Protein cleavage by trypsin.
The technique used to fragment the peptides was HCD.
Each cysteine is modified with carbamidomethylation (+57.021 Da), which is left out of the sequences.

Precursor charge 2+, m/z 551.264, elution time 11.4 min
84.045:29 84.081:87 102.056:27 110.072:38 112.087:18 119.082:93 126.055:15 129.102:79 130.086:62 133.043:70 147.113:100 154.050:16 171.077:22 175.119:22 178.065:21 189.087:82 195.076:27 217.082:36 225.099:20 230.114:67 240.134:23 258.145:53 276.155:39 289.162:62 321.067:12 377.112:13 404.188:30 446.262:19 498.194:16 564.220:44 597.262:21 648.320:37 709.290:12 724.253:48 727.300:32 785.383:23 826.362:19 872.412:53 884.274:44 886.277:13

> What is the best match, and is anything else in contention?
TQSHSDAVEK
Probability correct: 99%

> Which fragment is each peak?
147.113 y1; 276.155 y2; 446.262 y4; 648.320 y6; 785.383 y7; 872.412 y8; 230.114 b2; 727.300 b7; 826.362 b8; 129.102 y1-H2O; 130.086 y1-NH3; 258.145 y2-H2O; 709.290 b7-H2O; 84.045 immonium E-H2O; 84.081 immonium K-NH3; 102.056 immonium E; 110.072 immonium H

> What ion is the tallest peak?
The ion y1 gives the peak at m/z 147.113; it corresponds to the last residue (K), charge 1+.

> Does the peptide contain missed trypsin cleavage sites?
No missed cleavages.